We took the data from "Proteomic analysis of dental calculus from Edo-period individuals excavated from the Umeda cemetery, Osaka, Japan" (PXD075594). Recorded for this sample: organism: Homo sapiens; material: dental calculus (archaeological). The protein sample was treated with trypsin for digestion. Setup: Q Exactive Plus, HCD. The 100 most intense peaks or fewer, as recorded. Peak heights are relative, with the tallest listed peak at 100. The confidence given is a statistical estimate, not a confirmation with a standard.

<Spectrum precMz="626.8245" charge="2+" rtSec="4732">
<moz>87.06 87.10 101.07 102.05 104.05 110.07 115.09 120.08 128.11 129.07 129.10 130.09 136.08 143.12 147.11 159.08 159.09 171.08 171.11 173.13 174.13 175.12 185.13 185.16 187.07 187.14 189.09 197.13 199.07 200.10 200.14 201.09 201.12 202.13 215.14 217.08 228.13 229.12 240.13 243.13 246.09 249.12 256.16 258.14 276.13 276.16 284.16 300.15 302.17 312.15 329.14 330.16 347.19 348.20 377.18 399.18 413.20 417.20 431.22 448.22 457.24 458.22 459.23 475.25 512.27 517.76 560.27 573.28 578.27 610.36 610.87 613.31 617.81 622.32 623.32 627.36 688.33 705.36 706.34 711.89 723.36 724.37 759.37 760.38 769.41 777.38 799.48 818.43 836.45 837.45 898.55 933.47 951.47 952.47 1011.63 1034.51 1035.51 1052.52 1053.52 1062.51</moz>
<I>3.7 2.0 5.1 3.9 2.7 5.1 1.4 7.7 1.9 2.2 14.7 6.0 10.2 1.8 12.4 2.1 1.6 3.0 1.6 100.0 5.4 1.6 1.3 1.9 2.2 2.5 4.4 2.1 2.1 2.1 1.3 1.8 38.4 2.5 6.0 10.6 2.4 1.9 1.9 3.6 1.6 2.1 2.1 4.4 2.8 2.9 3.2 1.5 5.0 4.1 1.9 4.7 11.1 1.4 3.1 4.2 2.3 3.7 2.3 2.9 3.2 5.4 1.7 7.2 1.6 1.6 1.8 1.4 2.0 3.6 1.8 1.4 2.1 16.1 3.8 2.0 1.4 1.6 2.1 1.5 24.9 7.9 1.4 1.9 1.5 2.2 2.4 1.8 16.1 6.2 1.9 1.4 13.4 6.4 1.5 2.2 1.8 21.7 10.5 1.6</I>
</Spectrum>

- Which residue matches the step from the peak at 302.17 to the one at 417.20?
  Between the peaks lies a gap of 115.03, matching aspartate (D), for which the residue mass is 115.03.

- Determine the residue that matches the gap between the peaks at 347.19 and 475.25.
  Measured gap 128.06 versus residue mass 128.06: a match to glutamine (Q).

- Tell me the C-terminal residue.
  It is lysine (K).

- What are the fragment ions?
  y1 +K at 147.11, y3 +AE at 347.19, y4 +Q at 475.25, y5 +F at 622.32, y6 +T at 723.36, y7 +L at 836.45, y8 +D at 951.47, y9 +T at 1052.52, b2 +SL at 201.12, b3 +T at 302.17, b4 +D at 417.20, y1-H2O at 129.10, y1-NH3 at 130.09, y2-H2O at 258.14, y3-NH3 at 330.16, y4-H2O at 457.24, y4-NH3 at 458.22, y6-H2O at 705.36, y6-NH3 at 706.34, y7-H2O at 818.43, y8-H2O at 933.47, y9-H2O at 1034.51, y9-H2O++ at 517.76, b3-H2O at 284.16, b4-H2O at 399.18, b5-H2O at 512.27, b6-H2O at 613.31, a2 at 173.13, parent-H2O++ at 617.81, LT-CO internal at 187.14, TD-CO internal at 189.09, LT-H2O internal at 197.13, TD-H2O internal at 199.07, QA internal at 200.10, AE internal at 201.09, LT internal at 215.14, TD internal at 217.08, DL internal at 229.12, TF internal at 249.12, QAE internal at 329.14, TFQ internal at 377.18, TFQA internal at 448.22, imm. Q at 101.07, imm. E at 102.05, imm. F at 120.08, a2 isotope at 174.13, b2 isotope at 202.13, y3 isotope at 348.20, y4-NH3 isotope at 459.23, y5 isotope at 623.32, y6 isotope at 724.37, y7 isotope at 837.45, y8 isotope at 952.47, y9-H2O isotope at 1035.51, y9 isotope at 1053.52

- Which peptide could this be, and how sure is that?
  SLTDLTFQAEK [99%]

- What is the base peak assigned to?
  For m/z 173.13, the assignment is a2: the first 2 residues (SL), charge 1+, minus CO.